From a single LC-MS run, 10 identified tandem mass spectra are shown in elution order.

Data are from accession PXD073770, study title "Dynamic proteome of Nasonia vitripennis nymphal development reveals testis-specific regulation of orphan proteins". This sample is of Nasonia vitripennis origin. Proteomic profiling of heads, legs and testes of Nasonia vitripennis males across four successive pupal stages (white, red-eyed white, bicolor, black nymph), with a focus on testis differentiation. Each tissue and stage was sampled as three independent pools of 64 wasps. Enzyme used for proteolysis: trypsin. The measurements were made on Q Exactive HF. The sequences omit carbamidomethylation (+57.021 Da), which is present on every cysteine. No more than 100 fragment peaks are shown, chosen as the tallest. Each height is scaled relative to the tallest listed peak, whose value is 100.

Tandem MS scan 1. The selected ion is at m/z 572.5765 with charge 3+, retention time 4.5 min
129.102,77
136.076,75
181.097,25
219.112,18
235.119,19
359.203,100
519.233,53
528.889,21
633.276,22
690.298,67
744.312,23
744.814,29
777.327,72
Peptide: MPHKCNGNSGNCPSR
Match confidence: fairly high
Source protein: Chitin-binding type-2 domain-containing protein (100122740, A0A7M7HDI1); Measured neutral mass: 1714.708 Da; Stretches of unproven order: M1-P2, H3-N8, P13-R15
Labelled peaks:
internal PH	235.119
y3	359.203
y4	519.233
y5	633.276
y6	690.298
y13²⁺	744.312
y13²⁺ M+1	744.814
y7	777.327

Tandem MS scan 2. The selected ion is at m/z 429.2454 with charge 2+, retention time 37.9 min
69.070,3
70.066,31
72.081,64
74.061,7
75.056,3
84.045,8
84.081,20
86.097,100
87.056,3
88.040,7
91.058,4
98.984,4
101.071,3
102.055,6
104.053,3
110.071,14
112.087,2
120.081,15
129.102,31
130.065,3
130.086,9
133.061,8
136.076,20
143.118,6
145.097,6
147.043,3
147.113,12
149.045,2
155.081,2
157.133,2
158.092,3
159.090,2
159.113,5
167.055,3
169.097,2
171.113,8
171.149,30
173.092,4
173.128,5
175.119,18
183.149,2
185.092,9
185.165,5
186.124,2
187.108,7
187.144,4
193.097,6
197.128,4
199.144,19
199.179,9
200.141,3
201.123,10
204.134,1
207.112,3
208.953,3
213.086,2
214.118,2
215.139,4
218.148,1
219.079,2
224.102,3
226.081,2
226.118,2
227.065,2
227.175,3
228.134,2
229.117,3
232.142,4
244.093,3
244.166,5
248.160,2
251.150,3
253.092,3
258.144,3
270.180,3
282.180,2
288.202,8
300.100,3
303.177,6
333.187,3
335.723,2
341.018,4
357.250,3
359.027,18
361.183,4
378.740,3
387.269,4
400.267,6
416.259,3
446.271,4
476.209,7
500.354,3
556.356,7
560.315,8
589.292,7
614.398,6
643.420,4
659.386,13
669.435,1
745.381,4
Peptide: DQNLVLR
Match confidence: high
Measured neutral mass: 856.476 Da; Stretches of unproven order: D1-Q2
Labelled peaks:
Imm-V	72.081
Imm-Q-NH3	84.045
Imm-L/I	86.097
Imm-N	87.056
a1	88.040
Imm-Q	101.071
Imm-R-NH3	112.087
y1-NH3	158.092
y1	175.119
b2-H2O	226.081
b2-NH3	227.065
b2	244.093
y2	288.202
y3	387.269
y4	500.354
y5	614.398
Another precursor seems to contribute: VVVNLTGR/2 at m/z 429.26, with b2 199.144, y2 232.142, y3 333.187, y4 446.271, y5 560.315, y6 659.386

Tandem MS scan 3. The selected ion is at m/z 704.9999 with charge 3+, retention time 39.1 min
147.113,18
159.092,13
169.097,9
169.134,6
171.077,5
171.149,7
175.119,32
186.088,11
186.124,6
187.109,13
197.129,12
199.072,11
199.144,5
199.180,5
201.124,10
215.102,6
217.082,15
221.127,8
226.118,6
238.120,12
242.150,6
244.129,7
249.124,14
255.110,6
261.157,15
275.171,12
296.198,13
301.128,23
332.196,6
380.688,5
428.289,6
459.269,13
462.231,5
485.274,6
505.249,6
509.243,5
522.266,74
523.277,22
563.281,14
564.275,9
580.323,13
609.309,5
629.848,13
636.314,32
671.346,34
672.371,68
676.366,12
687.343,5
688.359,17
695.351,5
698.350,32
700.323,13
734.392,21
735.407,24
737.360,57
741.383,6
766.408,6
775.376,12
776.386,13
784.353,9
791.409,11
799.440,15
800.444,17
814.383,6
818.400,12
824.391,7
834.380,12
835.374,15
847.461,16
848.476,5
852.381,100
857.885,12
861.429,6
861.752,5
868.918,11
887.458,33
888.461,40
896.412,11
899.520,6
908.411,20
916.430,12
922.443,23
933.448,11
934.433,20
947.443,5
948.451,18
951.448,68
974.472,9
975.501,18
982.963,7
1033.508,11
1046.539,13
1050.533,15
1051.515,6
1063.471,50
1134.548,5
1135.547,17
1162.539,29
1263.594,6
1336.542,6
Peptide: DKIQQM[Oxidation]SSEVVDTNPYSR
Match confidence: high
Source protein: Ubiquitin-like modifier-activating enzyme 5 (100116228, A0A7M7IU94); Measured neutral mass: 2111.978 Da; Stretches of unproven order: D1-K2, I3-Q4, Q5-M6, P15-S17
Labelled peaks:
y1	175.119
b2-H2O	226.118
b2	244.129
b6²⁺	380.688
b4	485.274
y4-NH3	505.249
y4	522.266
y5	636.314
y6	737.360
y7-H2O	834.380
y7-NH3	835.374
y7	852.381
b8-H2O	916.430
y8-H2O	933.448
b8	934.433
y8	951.448
y9-NH3	1033.508
y9	1050.533
b9	1063.471
a10	1134.548
b10	1162.539
Another precursor seems to contribute: TFIM[Oxidation]VKPDGVQR/2 at m/z 703.87, with b2 249.124, y4 459.269, b4 509.243, y6 671.346, y7 799.440

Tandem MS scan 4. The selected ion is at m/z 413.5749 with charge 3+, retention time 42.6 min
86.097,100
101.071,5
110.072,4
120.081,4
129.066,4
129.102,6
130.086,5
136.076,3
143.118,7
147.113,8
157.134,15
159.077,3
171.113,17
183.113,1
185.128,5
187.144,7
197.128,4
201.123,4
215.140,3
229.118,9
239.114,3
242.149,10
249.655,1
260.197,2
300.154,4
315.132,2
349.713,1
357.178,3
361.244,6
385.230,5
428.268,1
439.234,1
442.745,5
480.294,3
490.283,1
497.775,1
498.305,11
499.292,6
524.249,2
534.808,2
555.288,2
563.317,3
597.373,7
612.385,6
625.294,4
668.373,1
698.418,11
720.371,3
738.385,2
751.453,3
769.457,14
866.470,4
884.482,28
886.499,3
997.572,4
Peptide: LGALDATVHTIK
Match confidence: high
Source protein: Protein disulfide-isomerase A6 homolog (100113567, A0A7M7LJ81); Measured neutral mass: 1237.703 Da; Stretches of unproven order: none
Labelled peaks:
Imm-L/I	86.097
internal GA-CO	101.071
Imm-H	110.072
internal GA	129.066
y1-H2O	129.102
y1-NH3	130.086
a2	143.118
y1	147.113
internal AL-CO	157.134
b2	171.113
internal TV-H2O	183.113
internal AL	185.128
internal TI-CO	187.144
internal TI-H2O	197.128
internal TV	201.123
internal TI	215.140
internal LD	229.118
internal HT	239.114
b3	242.149
y4²⁺	249.655
y2	260.197
internal ALD	300.154
y6²⁺	349.713
internal GALD	357.178
y3	361.244
y7²⁺	385.230
y8²⁺	442.745
y4-H2O	480.294
y9-H2O²⁺	490.283
y4	498.305
y9²⁺	499.292
y10²⁺	534.808
y11²⁺	563.317
y5	597.373
y6	698.418
y7-H2O	751.453
y7	769.457
y8-H2O	866.470
y8	884.482
y9	997.572

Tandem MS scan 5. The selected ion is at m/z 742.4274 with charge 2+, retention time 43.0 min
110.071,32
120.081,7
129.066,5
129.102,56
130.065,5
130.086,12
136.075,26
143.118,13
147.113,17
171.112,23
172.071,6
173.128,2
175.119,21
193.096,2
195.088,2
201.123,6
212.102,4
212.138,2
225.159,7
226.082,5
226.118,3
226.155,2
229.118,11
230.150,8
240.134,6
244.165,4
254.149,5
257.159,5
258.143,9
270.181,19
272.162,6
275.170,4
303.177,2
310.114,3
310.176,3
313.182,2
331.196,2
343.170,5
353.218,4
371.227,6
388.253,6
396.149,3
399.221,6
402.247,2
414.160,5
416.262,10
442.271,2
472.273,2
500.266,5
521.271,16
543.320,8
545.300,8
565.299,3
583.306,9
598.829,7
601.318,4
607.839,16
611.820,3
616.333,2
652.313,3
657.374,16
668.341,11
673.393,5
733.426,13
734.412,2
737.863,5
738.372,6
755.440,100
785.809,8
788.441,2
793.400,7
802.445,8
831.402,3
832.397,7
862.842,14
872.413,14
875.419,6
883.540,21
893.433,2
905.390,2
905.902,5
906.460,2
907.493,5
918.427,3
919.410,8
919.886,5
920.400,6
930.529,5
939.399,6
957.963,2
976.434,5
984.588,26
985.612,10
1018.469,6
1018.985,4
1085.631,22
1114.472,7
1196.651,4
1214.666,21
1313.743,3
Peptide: GLVETTKPLEIQR
Match confidence: high
Source protein: RNA helicase (A0A7M7QBS9); Measured neutral mass: 1482.840 Da; Stretches of unproven order: G1-L2, P8-L9
Labelled peaks:
a2	143.118
b2	171.112
y1	175.119
internal VE-CO	201.123
internal TK-H2O	212.138
internal KP	226.155
internal VE	229.118
internal TK	230.150
b3	270.181
y2	303.177
internal TTK	331.196
a4	371.227
b4	399.221
y3	416.262
y7²⁺	442.271
a5	472.273
b5	500.266
y9²⁺	543.320
y4	545.300
b6-H2O	583.306
y10-H2O²⁺	598.829
b6	601.318
y10²⁺	607.839
y11²⁺	657.374
precursor-H2O²⁺	733.426
y6	755.440
y7	883.540
y8	984.588
y9	1085.631
y10-H2O	1196.651
y10	1214.666
y11	1313.743

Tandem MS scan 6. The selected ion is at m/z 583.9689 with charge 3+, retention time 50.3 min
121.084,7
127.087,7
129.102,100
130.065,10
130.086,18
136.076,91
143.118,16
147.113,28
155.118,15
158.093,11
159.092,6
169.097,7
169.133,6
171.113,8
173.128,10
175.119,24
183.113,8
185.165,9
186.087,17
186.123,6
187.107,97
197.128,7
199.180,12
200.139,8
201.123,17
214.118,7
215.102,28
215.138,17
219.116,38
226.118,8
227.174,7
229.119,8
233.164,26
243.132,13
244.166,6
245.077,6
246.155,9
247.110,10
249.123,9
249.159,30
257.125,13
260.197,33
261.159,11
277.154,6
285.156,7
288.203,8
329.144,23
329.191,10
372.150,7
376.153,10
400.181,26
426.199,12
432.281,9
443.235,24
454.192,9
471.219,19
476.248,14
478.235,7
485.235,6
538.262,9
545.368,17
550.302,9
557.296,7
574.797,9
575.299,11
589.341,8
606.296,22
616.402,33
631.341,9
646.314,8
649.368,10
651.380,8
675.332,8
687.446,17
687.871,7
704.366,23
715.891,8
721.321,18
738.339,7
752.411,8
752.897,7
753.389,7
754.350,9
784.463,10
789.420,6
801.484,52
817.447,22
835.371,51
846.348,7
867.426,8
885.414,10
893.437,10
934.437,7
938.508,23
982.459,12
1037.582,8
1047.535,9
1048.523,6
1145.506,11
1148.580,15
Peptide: M[Oxidation]VELITDEVNKSDLK
Match confidence: fairly high
Source protein: Small ribosomal subunit protein eS1 (100115751, A0A7M7LJ09); Measured neutral mass: 1748.885 Da; Stretches of unproven order: M1-V2, D7-D13
Labelled peaks:
y1-H2O	129.102
y1-NH3	130.086
y1	147.113
b2-CH4SO	183.113
a2	219.116
b2	247.110
y2	260.197
b3	376.153
b4-H2O	471.219
y10²⁺	574.797
y10²⁺ M+1	575.299
y11²⁺	631.341
y12²⁺	687.871
y13²⁺	752.411
y9	1047.535
y10	1148.580
Another precursor seems to contribute: IFAKDELVNDYNGPR/3 at m/z 584.30, with y1 175.119, b2 261.159, y3 329.191, y4 443.235, y5 606.296, b6 704.366, b7 817.447, y7 835.371, y8 934.437

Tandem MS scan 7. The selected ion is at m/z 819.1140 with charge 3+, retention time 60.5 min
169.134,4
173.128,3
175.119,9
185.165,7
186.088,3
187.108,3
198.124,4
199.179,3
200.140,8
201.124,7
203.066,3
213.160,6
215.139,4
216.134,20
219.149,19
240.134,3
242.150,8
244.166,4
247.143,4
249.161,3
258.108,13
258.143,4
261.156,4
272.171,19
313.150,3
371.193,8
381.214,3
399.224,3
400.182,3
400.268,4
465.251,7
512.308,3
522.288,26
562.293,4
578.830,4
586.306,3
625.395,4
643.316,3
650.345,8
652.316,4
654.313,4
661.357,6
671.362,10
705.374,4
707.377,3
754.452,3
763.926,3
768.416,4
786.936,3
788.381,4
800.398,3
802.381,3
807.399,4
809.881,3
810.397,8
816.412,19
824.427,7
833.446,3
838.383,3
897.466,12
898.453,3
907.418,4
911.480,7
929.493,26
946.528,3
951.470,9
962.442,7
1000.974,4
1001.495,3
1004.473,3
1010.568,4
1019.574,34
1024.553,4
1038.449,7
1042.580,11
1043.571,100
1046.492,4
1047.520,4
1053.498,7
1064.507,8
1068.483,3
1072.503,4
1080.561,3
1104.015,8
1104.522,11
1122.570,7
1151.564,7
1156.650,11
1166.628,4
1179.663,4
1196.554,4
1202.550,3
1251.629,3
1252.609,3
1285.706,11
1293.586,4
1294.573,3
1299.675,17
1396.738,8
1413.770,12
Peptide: SDSKPTTVLLQEIPLQKDSVEK
Match confidence: high
Measured neutral mass: 2454.320 Da; Stretches of unproven order: S1-D2, S3-K4, P5-V8, K17-K22
Labelled peaks:
internal TV-CO	173.128
internal VL-CO	185.165
internal SV	187.108
internal SK-H2O	198.124
internal TV	201.124
b2	203.066
internal VL	213.160
internal SK	216.134
internal LQ	242.150
internal QE	258.108
y2-H2O	258.143
internal LQE	371.193
internal PTTV	399.224
b4-H2O	400.182
b9²⁺	465.251
internal PTTVL	512.308
y9²⁺	522.288
y10²⁺	578.830
internal PTTVLL	625.395
b12²⁺	650.345
y6	705.374
y12²⁺	707.377
y13²⁺	763.926
b8	816.412
y7	833.446
b9-H2O	911.480
b9	929.493
y8	946.528
y18-H2O²⁺	1010.568
y18²⁺	1019.574
b10-H2O	1024.553
b10	1042.580
y9	1043.571
y10	1156.650
y11	1285.706
b12	1299.675
y12-NH3	1396.738
y12	1413.770

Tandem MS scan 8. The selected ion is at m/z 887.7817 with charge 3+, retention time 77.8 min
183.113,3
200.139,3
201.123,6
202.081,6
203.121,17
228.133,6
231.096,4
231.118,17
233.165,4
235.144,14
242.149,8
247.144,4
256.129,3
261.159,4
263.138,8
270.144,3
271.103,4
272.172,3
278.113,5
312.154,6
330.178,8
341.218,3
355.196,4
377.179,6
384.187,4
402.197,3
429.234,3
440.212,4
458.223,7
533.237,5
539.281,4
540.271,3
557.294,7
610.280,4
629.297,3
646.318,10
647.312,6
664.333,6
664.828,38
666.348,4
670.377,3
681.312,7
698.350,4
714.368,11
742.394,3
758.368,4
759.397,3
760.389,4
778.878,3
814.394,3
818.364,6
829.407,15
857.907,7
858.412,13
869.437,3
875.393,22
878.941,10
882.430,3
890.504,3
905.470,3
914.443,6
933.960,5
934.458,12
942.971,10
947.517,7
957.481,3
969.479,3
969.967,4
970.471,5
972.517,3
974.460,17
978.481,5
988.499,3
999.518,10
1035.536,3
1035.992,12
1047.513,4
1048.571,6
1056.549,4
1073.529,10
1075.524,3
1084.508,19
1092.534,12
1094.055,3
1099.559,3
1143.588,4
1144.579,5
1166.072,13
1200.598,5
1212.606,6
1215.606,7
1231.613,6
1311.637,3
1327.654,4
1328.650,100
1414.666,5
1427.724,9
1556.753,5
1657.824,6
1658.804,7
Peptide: VYNSSLIQVTEVPSAVVGHACQFR
Match confidence: fairly high
Measured neutral mass: 2660.323 Da; Stretches of unproven order: V1-Y2, S5-L6, C21-R24
Labelled peaks:
internal SL-H2O	183.113
internal QV-CO	200.139
internal SL	201.123
internal NS	202.081
internal QV	228.133
internal TE	231.096
a2	235.144
internal IQ	242.149
internal PSA	256.129
b2	263.138
internal YN	278.113
internal IQV	341.218
internal VPSA	355.196
b3	377.179
internal NSSL	402.197
internal VTEV	429.234
internal QVTE	458.223
b5-H2O	533.237
y4	610.280
b6-H2O	646.318
b6-NH3	647.312
b6	664.333
y12²⁺	664.828
y5	681.312
y13²⁺	714.368
b7-H2O	759.397
b7-NH3	760.389
y14²⁺	778.878
y6	818.364
y15²⁺	829.407
y7	875.393
y16²⁺	878.941
b8	905.470
y17-H2O²⁺	933.960
y17-NH3²⁺	934.458
y17²⁺	942.971
y8	974.460
y18²⁺	999.518
y9	1073.529
y20²⁺	1099.559
y10	1144.579
y11	1231.613
y12-NH3	1311.637
y12	1328.650
y13	1427.724
y14	1556.753
y15	1657.824

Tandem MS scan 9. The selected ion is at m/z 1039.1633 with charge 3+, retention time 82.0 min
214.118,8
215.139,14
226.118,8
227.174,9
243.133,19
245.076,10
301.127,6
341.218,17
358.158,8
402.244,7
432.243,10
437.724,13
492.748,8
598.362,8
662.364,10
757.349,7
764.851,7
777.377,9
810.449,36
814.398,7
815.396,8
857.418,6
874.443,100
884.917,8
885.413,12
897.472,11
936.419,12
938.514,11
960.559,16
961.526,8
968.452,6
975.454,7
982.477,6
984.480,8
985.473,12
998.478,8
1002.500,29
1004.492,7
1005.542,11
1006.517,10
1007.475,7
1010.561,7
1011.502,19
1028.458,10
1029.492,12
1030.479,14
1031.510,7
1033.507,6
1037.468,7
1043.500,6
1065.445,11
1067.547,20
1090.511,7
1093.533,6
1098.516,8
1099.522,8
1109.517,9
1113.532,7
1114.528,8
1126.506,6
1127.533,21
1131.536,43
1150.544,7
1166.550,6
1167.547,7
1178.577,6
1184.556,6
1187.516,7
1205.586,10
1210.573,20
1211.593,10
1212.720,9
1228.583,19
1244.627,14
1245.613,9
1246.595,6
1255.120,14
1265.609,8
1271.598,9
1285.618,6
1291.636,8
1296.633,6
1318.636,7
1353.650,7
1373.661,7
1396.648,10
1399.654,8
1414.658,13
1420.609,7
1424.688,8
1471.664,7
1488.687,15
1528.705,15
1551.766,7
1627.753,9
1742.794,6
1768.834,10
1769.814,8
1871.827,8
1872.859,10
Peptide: ELVDGVYHDVTWNVDEIEQPDM[Oxidation]LNLR
Match confidence: high
Measured neutral mass: 3114.468 Da; Stretches of unproven order: E1-L2, V3-D9, M22-L23, N24-R26
Labelled peaks:
internal NV	214.118
a2	215.139
internal QP	226.118
b2	243.133
internal DE	245.076
internal YH	301.127
internal LNL	341.218
internal DEI	358.158
y3	402.244
y7²⁺	437.724
y8-H2O²⁺	492.748
y5-CH4SO	598.362
y5	662.364
b13²⁺	764.851
y6	777.377
b14²⁺	814.398
y7-NH3	857.418
y7	874.443
b16²⁺	936.419
y8-H2O	984.480
y8-NH3	985.473
y8	1002.500
b9	1028.458
y9-CH4SO	1067.547
b10-H2O	1109.517
y9-H2O	1113.532
y9-NH3	1114.528
b10	1127.533
y9	1131.536
b11-H2O	1210.573
b11	1228.583
y10	1244.627
y11	1373.661
b12-H2O	1396.648
b12	1414.658
y12-CH4SO	1424.688
y12-NH3	1471.664
y12	1488.687
b13	1528.705
b14	1627.753
b15	1742.794
b16	1871.827

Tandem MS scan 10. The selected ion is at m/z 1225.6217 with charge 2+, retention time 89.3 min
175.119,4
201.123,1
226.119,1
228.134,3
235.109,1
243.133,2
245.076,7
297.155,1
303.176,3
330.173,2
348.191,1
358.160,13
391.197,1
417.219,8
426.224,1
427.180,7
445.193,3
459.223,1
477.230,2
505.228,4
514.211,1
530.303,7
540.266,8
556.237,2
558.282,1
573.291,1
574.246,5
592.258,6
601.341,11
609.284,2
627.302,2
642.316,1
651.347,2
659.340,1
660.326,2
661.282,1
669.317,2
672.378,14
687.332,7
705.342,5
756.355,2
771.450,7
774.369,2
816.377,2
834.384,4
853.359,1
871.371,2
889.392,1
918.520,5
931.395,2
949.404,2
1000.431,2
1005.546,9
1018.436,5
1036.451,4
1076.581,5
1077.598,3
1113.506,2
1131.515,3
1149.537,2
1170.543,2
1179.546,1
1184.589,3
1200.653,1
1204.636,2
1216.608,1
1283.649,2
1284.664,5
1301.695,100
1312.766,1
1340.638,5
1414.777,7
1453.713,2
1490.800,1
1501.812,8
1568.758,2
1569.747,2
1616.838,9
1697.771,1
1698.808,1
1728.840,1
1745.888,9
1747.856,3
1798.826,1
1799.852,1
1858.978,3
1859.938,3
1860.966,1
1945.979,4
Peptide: DELFSLEDSLPQASFVAALNQR
Match confidence: fairly high
Source protein: Fascin-like domain-containing protein (100120455, A0A7M7G902); Measured neutral mass: 2449.229 Da; Stretches of unproven order: D1-E2
Labelled peaks:
y1	175.119
internal SL	201.123
internal PQ	226.119
internal LN	228.134
internal FS	235.109
internal EL	243.133
b2	245.076
internal PQA	297.155
y2	303.176
internal LFS	348.191
b3	358.160
y3	417.219
internal SLED	445.193
a4	477.230
b4	505.228
y4	530.303
b5-H2O	574.246
b5	592.258
y5	601.341
y12²⁺	651.347
y6	672.378
b6-H2O	687.332
b6	705.342
y7	771.450
b7-H2O	816.377
b7	834.384
y8	918.520
b8-H2O	931.395
b8	949.404
y9	1005.546
b9-H2O	1018.436
b9	1036.451
y10	1076.581
b10-H2O	1131.515
b10	1149.537
y11	1204.636
precursor-H2O²⁺	1216.608
y12-NH3	1284.664
y12	1301.695
y13	1414.777
y14	1501.812
y15	1616.838
y16-NH3	1728.840
y16	1745.888
y17	1858.978
y18	1945.979